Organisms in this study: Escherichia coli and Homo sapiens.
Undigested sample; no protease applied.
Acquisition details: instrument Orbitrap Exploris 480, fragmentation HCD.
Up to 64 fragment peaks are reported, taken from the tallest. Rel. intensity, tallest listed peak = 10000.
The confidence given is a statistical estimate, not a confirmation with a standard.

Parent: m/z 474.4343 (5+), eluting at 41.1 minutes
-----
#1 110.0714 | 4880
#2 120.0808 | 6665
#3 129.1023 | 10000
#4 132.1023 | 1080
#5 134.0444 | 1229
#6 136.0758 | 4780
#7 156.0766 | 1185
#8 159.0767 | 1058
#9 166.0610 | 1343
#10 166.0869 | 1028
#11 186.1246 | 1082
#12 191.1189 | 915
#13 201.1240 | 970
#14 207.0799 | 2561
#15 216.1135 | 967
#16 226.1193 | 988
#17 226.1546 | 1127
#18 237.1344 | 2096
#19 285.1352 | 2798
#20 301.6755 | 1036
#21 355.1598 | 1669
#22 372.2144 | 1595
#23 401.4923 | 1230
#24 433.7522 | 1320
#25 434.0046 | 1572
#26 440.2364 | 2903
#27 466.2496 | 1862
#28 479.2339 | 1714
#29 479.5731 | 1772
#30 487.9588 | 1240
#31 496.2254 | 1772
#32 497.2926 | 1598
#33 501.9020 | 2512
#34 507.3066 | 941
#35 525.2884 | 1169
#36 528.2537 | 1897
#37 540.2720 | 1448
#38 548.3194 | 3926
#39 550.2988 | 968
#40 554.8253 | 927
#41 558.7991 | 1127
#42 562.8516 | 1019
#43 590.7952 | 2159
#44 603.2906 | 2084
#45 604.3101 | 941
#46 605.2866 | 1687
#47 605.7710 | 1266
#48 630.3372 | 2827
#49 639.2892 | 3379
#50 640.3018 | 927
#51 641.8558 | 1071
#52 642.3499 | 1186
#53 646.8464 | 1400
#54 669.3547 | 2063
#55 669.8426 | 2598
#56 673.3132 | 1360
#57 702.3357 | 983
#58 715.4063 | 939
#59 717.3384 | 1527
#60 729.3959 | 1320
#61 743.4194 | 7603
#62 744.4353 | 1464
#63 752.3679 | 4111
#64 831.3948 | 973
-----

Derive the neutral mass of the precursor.
2367.135 Da; that is (m/z − 1.00728) times 5.

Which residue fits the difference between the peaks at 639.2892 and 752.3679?
Difference 113.0787, in line with leucine or isoleucine (L/I) (residue mass 113.0841).

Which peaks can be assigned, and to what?
mz,ion
156.0766,y1 +H
440.2364,y4 +ARG
603.2906,y5 +Y
717.3384,y6 +N
831.3948,y7 +N
673.3132,y12^2
501.9020,y14^3 +TG
285.1352,b2 +FH
639.2892,b5 +PEQ
752.3679,b6 +L
355.1598,internal-PEQ
110.0714,imm H
120.0808,imm F
136.0758,imm Y

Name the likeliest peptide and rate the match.
FHPEQLITGKEDAANNYARGH [very high, 99%]

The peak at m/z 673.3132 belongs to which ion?
At m/z 673.3132: y12^2, corresponding to the last 12 residues (KEDAANNYARGH), charge 2+.